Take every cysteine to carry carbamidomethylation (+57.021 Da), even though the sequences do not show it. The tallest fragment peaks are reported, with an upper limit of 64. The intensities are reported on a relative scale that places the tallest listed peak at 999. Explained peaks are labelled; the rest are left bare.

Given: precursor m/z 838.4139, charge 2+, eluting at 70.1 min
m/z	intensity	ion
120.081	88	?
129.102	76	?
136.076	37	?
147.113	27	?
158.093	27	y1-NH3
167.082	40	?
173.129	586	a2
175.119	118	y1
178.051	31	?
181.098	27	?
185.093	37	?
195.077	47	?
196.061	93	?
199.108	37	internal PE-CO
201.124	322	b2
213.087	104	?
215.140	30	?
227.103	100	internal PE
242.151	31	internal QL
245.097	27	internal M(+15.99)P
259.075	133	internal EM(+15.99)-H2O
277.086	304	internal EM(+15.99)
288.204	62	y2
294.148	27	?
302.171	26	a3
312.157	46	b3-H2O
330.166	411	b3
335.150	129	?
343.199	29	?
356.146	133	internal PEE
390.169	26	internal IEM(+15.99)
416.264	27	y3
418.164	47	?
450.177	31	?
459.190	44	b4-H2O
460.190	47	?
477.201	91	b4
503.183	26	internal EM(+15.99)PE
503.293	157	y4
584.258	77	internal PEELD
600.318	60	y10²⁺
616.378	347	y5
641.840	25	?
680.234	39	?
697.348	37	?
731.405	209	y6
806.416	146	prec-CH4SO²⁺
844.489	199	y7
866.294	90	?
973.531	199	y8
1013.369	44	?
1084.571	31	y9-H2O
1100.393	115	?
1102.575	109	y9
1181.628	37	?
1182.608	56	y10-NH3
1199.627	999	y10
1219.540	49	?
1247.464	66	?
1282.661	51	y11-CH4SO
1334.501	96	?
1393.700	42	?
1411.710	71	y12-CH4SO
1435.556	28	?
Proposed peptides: {"SIEM(+15.99)PEELDISQLR": "high"}
Modified residues: oxidation on M4
Calculated mass: 1674.8135 Da
Precursor error: -0.1 ppm
Matched intensity: 77%
Bond coverage: 12 of 13

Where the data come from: Organism: Homo sapiens. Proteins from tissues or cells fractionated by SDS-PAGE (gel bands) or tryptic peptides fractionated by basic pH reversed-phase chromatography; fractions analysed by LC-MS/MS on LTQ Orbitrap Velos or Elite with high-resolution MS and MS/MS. Conditions of this sample: clinical group: histologically normal; time: fetal; material: liver; extract: basic reversed-phase peptide fractionation; method: basic reversed-phase fractionation, LTQ Orbitrap Elite; fraction: 05. Fragmentation: HCD.